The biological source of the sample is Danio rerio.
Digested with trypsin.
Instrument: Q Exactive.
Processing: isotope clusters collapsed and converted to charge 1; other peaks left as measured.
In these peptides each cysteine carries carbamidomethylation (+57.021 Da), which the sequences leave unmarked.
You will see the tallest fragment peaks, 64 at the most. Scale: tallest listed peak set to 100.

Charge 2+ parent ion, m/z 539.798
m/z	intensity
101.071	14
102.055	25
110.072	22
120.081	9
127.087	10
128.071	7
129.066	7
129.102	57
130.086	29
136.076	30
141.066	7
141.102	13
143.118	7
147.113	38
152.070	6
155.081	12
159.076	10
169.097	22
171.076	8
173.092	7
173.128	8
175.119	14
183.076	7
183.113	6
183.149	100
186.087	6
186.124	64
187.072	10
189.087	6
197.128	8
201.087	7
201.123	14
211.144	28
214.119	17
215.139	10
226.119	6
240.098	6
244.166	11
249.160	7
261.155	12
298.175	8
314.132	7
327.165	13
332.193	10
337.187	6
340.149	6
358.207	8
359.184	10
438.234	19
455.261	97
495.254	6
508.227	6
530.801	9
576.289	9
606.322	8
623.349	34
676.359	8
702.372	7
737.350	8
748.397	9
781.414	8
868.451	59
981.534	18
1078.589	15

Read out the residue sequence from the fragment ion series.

The precursor sits at m/z 539.798 with charge 2+, so the neutral mass is 1077.581 Da.

y series (read from the C-terminus; start 19.018, water plus a proton):
y1 147.113: +128.095 = K
y2 261.155: +114.042 = N
y3 358.207: +97.052 = P
y4 455.261: +97.054 = P
y6 623.349: +168.088 = a mass that would fit A + P
y8 781.414: +158.065 = a mass that would fit A + S, or G + T
y9 868.451: +87.037 = S
y10 981.534: +113.083 = L/I
Last y -> MH+ (whole peptide): 97.05 = P

b series from the N-terminal end, starting value H+ (1.007):
b2 211.144: +210.137 = a mass that would fit L/I + P
b3 298.175: +87.031 = S

What the steps support is PLS[gap 158.065][gap 168.088]PPNK; they leave the rest open. Leu and Ile weigh the same, so both are written L.

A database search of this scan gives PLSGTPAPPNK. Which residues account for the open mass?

The gap of 158.065 is GT, calculated 158.069.
The gap of 168.088 is PA, calculated 168.090.
Total: 1077.582 Da calculated, 1077.581 Da from the precursor.

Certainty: near certain
Assigned peaks:
- y(1), 147.113
- y(2), 261.155
- y(3), 358.207
- y(4), 455.261
- y(6), 623.349
- y(8), 781.414
- y(9), 868.451
- y(10), 981.534
- b(2), 211.144
- b(3), 298.175
- y(1)-H2O, 129.102
- y(1)-NH3, 130.086
- b(4)-H2O, 337.187
- b(5)-H2O, 438.234
- b(7)-H2O, 606.322
- a(2), 183.149
- precursor, 1078.589
- int GT-H2O, 141.066
- int PA-CO, 141.102
- int GT, 159.076
- int PA, 169.097
- int LS-CO, 173.128
- int LS-H2O, 183.113
- int LS, 201.123
- int GTPA, 327.165